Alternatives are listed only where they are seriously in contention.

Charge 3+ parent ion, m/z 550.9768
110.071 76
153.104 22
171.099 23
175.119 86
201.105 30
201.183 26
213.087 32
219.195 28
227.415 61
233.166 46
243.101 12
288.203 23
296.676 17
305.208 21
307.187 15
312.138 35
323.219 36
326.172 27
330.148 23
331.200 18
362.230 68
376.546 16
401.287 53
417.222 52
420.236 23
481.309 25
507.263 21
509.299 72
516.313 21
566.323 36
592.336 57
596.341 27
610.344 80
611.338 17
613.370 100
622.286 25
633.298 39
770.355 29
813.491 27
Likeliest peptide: [+304.2054]-GFTPMTVPDLLR
Match probability: 99%
PTMs: an iTRAQ 8-plex tag on the N-terminus | Chemical formula: C68[13C]7H123N18[15N]O20S | Matched intensity: 53% | Bonds covered: 9 of 11 | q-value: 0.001 | Order taken from the database: P4-M5, T6-V7
Assigned peaks: y5+ = 613.370, y1+ = 175.119, b3+ = 610.344, b2+ = 509.299, b1+ = 362.230, b3-H2O+ = 592.336, y3+ = 401.287, int TPM-H2O = 312.138, int PD = 213.087, int PDL = 326.172, y7+ = 813.491, y5-NH3+ = 596.341, a2+ = 481.309, y2+ = 288.203, int TPM = 330.148, y4+ = 516.313, y5++ = 307.187

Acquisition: Biological source: Capra hircus. Experimental condition: strain: Anhui white goat; material: ovary; itraq mix: prepubertal and pubertal ovaries. The proteins had been digested by trypsin. Acquisition instrument: Q Exactive HF.